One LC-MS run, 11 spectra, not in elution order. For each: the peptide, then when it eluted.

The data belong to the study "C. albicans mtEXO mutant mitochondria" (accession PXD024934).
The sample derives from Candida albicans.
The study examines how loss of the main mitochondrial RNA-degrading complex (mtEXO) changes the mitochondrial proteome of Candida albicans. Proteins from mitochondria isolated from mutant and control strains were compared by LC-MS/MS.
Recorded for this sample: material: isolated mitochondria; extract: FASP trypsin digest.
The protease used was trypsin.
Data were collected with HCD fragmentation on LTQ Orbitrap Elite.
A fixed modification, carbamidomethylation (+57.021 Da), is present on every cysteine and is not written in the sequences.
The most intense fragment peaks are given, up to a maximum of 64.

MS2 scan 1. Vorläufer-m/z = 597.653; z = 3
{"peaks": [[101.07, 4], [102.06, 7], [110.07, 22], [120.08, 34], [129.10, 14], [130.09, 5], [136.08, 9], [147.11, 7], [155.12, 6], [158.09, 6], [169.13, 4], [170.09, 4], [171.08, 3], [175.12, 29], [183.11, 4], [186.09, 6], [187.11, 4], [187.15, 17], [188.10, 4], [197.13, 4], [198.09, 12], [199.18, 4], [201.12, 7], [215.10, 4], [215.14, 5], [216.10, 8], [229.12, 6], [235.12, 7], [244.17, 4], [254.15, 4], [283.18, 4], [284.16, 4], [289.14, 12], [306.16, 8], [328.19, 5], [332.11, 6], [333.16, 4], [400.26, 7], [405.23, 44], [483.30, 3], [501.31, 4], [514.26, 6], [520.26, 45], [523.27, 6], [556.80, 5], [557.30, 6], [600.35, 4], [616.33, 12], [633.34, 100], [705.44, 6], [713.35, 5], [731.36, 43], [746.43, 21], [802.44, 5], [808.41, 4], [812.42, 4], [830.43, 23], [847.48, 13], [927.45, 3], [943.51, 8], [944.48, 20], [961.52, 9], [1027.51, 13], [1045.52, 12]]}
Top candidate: KGTITDDVNTILDVMR (prob. 0.99)
Ion assignments: 175.12 y(1); 306.16 y(2); 405.23 y(3); 520.26 y(4); 633.34 y(5); 746.43 y(6); 847.48 y(7); 961.52 y(8); 400.26 b(4); 501.31 b(5); 616.33 b(6); 731.36 b(7); 830.43 b(8); 944.48 b(9); 1045.52 b(10); 523.27 b(10) 2+; 158.09 y(1)-NH3; 289.14 y(2)-NH3; 943.51 y(8)-H2O; 483.30 b(5)-H2O; 713.35 b(7)-H2O; 812.42 b(8)-H2O; 927.45 b(9)-NH3; 1027.51 b(10)-H2O; 514.26 b(10)-H2O 2+; 802.44 a(8); 187.11 internal DV-CO; 187.15 internal TI-CO; 188.10 internal NT-CO; 197.13 internal TI-H2O; 198.09 internal NT-H2O; 201.12 internal LD-CO; 215.10 internal DV; 215.14 internal TI; 216.10 internal NT; 229.12 internal LD; 328.19 internal LDV
RT: 142.6 min

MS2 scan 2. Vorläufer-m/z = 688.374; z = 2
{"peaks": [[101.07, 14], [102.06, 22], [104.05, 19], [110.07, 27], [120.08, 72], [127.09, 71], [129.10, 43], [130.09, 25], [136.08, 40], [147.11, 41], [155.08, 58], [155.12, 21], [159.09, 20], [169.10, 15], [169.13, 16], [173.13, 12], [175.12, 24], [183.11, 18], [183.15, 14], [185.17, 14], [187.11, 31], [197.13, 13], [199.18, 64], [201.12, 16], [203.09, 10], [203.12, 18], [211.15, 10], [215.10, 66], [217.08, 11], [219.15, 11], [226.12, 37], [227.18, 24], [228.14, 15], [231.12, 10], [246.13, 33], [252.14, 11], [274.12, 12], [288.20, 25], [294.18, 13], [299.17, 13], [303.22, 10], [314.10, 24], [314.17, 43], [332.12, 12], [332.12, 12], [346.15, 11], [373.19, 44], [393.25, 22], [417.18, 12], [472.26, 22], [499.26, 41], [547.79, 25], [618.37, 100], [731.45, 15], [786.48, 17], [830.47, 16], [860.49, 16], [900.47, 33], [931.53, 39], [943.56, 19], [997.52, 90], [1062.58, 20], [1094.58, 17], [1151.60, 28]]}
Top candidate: VDVMAEIPQFVK (prob. 0.99)
Ion assignments: 147.11 y(1); 393.25 y(3); 618.37 y(5); 731.45 y(6); 860.49 y(7); 931.53 y(8); 1062.58 y(9); 215.10 b(2); 314.17 b(3); 129.10 y(1)-H2O; 130.09 y(1)-NH3; 187.11 a(2); 346.15 internal DVM; 373.19 internal PQF; 472.26 internal PQFV; 101.07 imm(Q); 102.06 imm(E); 104.05 imm(M); 120.08 imm(F)
RT: 126.4 min

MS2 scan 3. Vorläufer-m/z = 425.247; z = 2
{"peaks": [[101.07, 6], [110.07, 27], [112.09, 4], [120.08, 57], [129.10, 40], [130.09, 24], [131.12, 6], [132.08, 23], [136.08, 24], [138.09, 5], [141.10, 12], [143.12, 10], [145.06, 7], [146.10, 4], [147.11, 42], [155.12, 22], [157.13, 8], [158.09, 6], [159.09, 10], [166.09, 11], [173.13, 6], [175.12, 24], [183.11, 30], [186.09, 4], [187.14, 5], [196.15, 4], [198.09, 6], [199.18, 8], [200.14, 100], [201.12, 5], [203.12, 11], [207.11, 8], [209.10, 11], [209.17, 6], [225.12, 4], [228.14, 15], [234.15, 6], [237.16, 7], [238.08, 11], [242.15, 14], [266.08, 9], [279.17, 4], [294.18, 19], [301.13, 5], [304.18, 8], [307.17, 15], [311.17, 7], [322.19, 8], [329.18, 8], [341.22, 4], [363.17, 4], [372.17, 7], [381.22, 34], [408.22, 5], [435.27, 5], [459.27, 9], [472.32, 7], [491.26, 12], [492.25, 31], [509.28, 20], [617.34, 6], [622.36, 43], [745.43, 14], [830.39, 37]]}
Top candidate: NLLQSFK (prob. 0.99)
Ion assignments: 147.11 y(1); 294.18 y(2); 381.22 y(3); 509.28 y(4); 622.36 y(5); 228.14 b(2); 341.22 b(3); 129.10 y(1)-H2O; 130.09 y(1)-NH3; 491.26 y(4)-H2O; 492.25 y(4)-NH3; 200.14 a(2); 242.15 internal LQ; 311.17 internal LQS-H2O; 329.18 internal LQS; 363.17 internal QSF; 101.07 imm(Q); 120.08 imm(F)
RT: 69.4 min

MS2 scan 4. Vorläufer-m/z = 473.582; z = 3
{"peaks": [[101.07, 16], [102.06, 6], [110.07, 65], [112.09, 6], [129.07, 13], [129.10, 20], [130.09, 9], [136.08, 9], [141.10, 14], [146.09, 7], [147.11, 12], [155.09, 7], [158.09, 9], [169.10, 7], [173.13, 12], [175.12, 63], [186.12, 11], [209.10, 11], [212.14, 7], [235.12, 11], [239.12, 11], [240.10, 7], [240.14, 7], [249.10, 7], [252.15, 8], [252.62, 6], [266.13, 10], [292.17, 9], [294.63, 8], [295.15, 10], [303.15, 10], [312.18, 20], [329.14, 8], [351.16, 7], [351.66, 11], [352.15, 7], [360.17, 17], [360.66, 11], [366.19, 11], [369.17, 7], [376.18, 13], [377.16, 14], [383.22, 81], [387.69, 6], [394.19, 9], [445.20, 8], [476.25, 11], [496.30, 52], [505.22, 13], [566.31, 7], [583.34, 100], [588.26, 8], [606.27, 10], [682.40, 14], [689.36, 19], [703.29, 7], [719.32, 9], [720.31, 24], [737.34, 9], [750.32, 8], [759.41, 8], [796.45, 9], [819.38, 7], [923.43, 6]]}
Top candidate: QQHQTNVSIAHR (prob. 0.99)
Ion assignments: 175.12 y(1); 312.18 y(2); 383.22 y(3); 496.30 y(4); 583.34 y(5); 292.17 y(5) 2+; 682.40 y(6); 796.45 y(7); 394.19 b(3); 737.34 b(6); 369.17 b(6) 2+; 158.09 y(1)-NH3; 295.15 y(2)-NH3; 566.31 y(5)-NH3; 239.12 b(2)-H2O; 240.10 b(2)-NH3; 376.18 b(3)-H2O; 377.16 b(3)-NH3; 505.22 b(4)-NH3; 252.62 b(4)-H2O 2+; 606.27 b(5)-NH3; 303.15 b(5)-H2O 2+; 719.32 b(6)-H2O; 720.31 b(6)-NH3; 360.17 b(6)-H2O 2+; 819.38 b(7)-NH3; 101.07 a(1); 366.19 a(3); 209.10 internal AH; 266.13 internal QH; 110.07 imm(H); 112.09 imm(R-NH3)
RT: 21.5 min

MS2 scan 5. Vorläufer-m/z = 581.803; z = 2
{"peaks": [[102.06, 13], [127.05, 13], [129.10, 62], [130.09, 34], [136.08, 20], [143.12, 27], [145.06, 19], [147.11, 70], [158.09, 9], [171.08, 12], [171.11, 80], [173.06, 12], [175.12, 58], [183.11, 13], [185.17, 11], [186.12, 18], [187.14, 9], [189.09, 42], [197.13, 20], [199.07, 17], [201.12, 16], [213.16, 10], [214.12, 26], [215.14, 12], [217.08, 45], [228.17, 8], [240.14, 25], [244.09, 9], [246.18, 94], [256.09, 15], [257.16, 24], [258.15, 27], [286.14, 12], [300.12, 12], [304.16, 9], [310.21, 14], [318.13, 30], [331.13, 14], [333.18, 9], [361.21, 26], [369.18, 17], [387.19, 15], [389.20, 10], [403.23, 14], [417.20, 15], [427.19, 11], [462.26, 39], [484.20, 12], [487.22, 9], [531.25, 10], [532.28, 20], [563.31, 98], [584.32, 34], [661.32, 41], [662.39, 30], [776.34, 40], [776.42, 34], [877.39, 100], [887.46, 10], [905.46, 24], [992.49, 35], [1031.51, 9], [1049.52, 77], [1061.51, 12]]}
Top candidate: LGSENVTTDVK (prob. 0.99)
Ion assignments: 147.11 y(1); 246.18 y(2); 361.21 y(3); 462.26 y(4); 563.31 y(5); 776.42 y(7); 905.46 y(8); 992.49 y(9); 1049.52 y(10); 171.11 b(2); 258.15 b(3); 387.19 b(4); 129.10 y(1)-H2O; 130.09 y(1)-NH3; 228.17 y(2)-H2O; 887.46 y(8)-H2O; 1031.51 y(10)-H2O; 240.14 b(3)-H2O; 369.18 b(4)-H2O; 484.20 b(5)-NH3; 143.12 a(2); 127.05 internal GS-H2O; 145.06 internal GS; 183.11 internal VT-H2O; 186.12 internal NV-CO; 189.09 internal SE-CO; 199.07 internal SE-H2O; 201.12 internal VT; 214.12 internal NV; 217.08 internal SE; 244.09 internal EN; 300.12 internal TTD-H2O; 318.13 internal TTD; 331.13 internal SEN; 417.20 internal VTTD; 102.06 imm(E)
Probably co-isolated: GDITDEEVER, 2+, precursor 581.77. Ions: 173.06 b(2); 175.12 y(1); 286.14 b(3); 304.16 y(2); 403.23 y(3); 532.28 y(4); 661.32 y(5); 776.34 y(6); 877.39 y(7)
RT: 36.6 min

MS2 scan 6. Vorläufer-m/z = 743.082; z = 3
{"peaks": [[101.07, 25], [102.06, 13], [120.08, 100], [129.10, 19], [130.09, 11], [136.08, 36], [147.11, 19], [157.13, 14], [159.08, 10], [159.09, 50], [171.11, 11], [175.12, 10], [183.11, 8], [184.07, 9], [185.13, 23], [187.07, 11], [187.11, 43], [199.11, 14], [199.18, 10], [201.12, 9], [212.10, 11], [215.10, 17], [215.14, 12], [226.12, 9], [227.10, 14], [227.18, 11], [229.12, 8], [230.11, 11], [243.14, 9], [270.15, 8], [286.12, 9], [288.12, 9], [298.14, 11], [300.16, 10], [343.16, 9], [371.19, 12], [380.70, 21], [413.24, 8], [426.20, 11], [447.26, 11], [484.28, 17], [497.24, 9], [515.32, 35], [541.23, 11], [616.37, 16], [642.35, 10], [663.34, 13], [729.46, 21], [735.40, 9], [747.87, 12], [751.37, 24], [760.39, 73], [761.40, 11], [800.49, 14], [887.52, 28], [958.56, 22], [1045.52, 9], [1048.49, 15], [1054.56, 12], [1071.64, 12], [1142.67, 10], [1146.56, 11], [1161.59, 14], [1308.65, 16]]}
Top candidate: DVQTAASDALLAIASAITPTAVK (prob. 0.99)
Ion assignments: 147.11 y(1); 515.32 y(5); 616.37 y(6); 729.46 y(7); 800.49 y(8); 887.52 y(9); 958.56 y(10); 1071.64 y(11); 215.10 b(2); 343.16 b(3); 129.10 y(1)-H2O; 130.09 y(1)-NH3; 201.12 y(4)-NH3 2+; 426.20 b(4)-H2O; 497.24 b(5)-H2O; 187.11 a(2); 212.10 internal AAS-H2O; 230.11 internal AAS; 270.15 internal PTA; 300.16 internal DAL; 371.19 internal TPTA; 413.24 internal DALL; 101.07 imm(Q)
RT: 172.6 min

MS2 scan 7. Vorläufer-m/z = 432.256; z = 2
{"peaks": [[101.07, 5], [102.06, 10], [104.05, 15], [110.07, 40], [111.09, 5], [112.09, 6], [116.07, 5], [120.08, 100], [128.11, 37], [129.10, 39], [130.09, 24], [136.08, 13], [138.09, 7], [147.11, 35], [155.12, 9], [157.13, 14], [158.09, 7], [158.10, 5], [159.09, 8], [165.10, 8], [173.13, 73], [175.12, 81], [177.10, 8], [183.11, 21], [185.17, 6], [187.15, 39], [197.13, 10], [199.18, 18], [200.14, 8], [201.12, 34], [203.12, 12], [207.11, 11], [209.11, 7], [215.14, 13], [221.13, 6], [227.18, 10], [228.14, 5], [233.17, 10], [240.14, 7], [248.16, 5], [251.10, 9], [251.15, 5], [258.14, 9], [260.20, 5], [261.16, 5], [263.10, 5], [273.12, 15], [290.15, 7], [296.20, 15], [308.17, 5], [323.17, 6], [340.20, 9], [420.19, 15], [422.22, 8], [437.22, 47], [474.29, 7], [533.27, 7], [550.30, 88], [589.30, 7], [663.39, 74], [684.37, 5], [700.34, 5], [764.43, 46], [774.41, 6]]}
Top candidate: VTILFDR (prob. 0.99)
Ion assignments: 175.12 y(1); 290.15 y(2); 437.22 y(3); 550.30 y(4); 663.39 y(5); 764.43 y(6); 201.12 b(2); 158.09 y(1)-NH3; 273.12 y(2)-NH3; 420.19 y(3)-NH3; 533.27 y(4)-NH3; 183.11 b(2)-H2O; 296.20 b(3)-H2O; 173.13 a(2); 187.15 internal TI-CO; 197.13 internal TI-H2O; 199.18 internal IL-CO; 215.14 internal TI; 227.18 internal IL; 233.17 internal LF-CO; 261.16 internal LF; 263.10 internal FD; 112.09 imm(R-NH3); 120.08 imm(F)
RT: 74.7 min

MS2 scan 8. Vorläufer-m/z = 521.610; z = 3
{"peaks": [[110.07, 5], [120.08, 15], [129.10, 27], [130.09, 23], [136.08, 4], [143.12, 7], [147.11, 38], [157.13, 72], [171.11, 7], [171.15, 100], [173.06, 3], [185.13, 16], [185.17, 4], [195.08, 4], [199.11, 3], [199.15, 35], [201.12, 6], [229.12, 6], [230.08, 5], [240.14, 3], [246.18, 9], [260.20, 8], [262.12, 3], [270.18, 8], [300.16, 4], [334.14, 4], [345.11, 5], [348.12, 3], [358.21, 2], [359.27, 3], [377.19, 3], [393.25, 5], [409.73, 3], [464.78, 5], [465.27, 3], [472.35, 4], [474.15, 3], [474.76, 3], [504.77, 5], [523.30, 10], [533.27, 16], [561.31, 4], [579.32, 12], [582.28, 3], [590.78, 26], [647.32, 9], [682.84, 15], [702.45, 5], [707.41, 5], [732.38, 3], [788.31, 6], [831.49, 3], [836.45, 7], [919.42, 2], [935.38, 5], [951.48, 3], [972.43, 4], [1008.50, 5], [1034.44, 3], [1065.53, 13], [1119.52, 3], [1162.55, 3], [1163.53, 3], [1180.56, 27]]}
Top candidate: VVAIDGGDEKGEFVK (prob. 0.99)
Ion assignments: 147.11 y(1); 246.18 y(2); 393.25 y(3); 579.32 y(5); 707.41 y(6); 836.45 y(7); 951.48 y(8); 1008.50 y(9); 1065.53 y(10); 533.27 y(10) 2+; 1180.56 y(11); 590.78 y(11) 2+; 647.32 y(12) 2+; 682.84 y(13) 2+; 732.38 y(14) 2+; 199.15 b(2); 270.18 b(3); 129.10 y(1)-H2O; 130.09 y(1)-NH3; 561.31 y(5)-H2O; 409.73 y(7)-H2O 2+; 1162.55 y(11)-H2O; 1163.53 y(11)-NH3; 171.15 a(2); 143.12 internal VA-CO; 157.13 internal AI-CO; 171.11 internal VA; 173.06 internal DG; 185.13 internal AI; 201.12 internal ID-CO; 229.12 internal ID; 230.08 internal DGG; 300.16 internal AID; 334.14 internal GEF; 345.11 internal DGGD; 120.08 imm(F)
RT: 54.7 min

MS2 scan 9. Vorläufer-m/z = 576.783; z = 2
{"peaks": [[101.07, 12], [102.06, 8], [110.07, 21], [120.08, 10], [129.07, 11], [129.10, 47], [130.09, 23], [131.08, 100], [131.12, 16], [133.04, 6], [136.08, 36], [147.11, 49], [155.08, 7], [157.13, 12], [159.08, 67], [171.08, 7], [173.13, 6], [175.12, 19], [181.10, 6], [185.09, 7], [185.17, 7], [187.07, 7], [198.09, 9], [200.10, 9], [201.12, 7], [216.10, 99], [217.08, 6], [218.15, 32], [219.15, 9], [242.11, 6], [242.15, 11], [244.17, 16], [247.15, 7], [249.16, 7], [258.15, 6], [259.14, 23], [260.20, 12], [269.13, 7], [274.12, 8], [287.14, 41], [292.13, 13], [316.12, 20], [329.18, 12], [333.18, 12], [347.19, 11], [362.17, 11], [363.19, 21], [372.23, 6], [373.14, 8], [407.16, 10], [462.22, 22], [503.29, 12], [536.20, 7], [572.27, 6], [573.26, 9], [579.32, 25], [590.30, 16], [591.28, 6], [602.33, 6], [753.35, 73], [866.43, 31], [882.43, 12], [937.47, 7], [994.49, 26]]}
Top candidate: SAGAIYQDEAK (prob. 0.99)
Ion assignments: 147.11 y(1); 218.15 y(2); 347.19 y(3); 462.22 y(4); 753.35 y(6); 866.43 y(7); 937.47 y(8); 994.49 y(9); 159.08 b(2); 216.10 b(3); 287.14 b(4); 129.10 y(1)-H2O; 130.09 y(1)-NH3; 201.12 y(2)-NH3; 329.18 y(3)-H2O; 572.27 y(5)-H2O; 573.26 y(5)-NH3; 198.09 b(3)-H2O; 269.13 b(4)-H2O; 131.08 a(2); 259.14 a(4); 129.07 internal AG; 200.10 internal AGA; 242.15 internal GAI; 292.13 internal YQ; 316.12 internal DEA; 373.14 internal QDE; 407.16 internal YQD; 536.20 internal YQDE; 101.07 imm(Q); 102.06 imm(E); 136.08 imm(Y)
RT: 30.6 min

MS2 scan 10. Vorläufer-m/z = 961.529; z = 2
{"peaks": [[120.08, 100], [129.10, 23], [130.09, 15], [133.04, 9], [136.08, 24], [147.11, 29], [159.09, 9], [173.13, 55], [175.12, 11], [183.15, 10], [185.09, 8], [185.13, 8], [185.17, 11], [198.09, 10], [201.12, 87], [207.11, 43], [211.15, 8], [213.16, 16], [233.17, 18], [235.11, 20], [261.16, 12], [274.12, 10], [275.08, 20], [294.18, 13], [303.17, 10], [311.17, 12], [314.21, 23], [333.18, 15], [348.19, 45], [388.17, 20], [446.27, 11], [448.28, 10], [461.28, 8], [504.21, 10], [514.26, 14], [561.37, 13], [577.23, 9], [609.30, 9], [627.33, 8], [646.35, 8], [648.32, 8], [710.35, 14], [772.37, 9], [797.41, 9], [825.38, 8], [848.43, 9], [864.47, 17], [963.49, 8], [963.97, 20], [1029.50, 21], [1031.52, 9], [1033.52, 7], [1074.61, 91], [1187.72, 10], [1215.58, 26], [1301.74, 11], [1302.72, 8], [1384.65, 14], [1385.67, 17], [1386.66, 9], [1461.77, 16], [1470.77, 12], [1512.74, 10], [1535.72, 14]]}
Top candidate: SLFICNLPISTDLSTIK (prob. 0.90)
Ion assignments: 147.11 y(1); 448.28 y(4); 561.37 y(5); 864.47 y(8); 1074.61 y(10); 1301.74 y(12); 1461.77 y(13); 201.12 b(2); 348.19 b(3); 461.28 b(4); 848.43 b(7); 129.10 y(1)-H2O; 130.09 y(1)-NH3; 173.13 a(2); 183.15 internal LP-CO; 211.15 internal LP; 233.17 internal LF-CO; 261.16 internal LF; 274.12 internal IC; 275.08 internal CN; 388.17 internal ICN; 514.26 internal PISTD; 120.08 imm(F); 133.04 imm(C(cam))
Probably co-isolated: SIIAPSFGDIFYNNSFK, 2+, precursor 960.49. Ions: 294.18 y(2); 314.21 b(3); 609.30 y(5); 772.37 y(6); 1535.72 y(13)
RT: 149.5 min

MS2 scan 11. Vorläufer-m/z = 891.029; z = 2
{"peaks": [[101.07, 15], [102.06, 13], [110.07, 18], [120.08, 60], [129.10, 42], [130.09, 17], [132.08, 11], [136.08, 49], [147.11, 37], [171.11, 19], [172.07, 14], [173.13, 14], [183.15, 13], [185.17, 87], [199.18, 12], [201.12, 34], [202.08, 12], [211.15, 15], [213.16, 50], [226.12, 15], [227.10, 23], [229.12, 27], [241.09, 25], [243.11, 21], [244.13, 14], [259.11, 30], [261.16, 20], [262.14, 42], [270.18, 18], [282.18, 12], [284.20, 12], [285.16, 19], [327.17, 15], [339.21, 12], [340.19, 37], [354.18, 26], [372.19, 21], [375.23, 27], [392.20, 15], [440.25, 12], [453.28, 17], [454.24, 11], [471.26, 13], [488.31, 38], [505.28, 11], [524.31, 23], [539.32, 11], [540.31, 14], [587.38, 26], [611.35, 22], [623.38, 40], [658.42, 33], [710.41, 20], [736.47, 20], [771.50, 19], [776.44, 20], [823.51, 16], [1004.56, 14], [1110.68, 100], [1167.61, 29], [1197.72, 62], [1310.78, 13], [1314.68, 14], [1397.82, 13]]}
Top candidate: VLGNSLSPELIAVIIDK (prob. 0.99)
Ion assignments: 147.11 y(1); 262.14 y(2); 375.23 y(3); 488.31 y(4); 587.38 y(5); 658.42 y(6); 771.50 y(7); 1110.68 y(10); 1197.72 y(11); 1397.82 y(13); 213.16 b(2); 270.18 b(3); 471.26 b(5); 129.10 y(1)-H2O; 130.09 y(1)-NH3; 244.13 y(2)-H2O; 776.44 y(15)-NH3 2+; 454.24 b(5)-NH3; 185.17 a(2); 171.11 internal LG; 172.07 internal GN; 173.13 internal SL-CO; 201.12 internal SL; 202.08 internal NS; 227.10 internal PE; 229.12 internal ID; 241.09 internal GNS-H2O; 259.11 internal GNS; 284.20 internal IAV; 285.16 internal LGN; 340.19 internal PEL; 372.19 internal LGNS; 453.28 internal PELI; 524.31 internal PELIA; 623.38 internal PELIAV; 102.06 imm(E)
RT: 156.6 min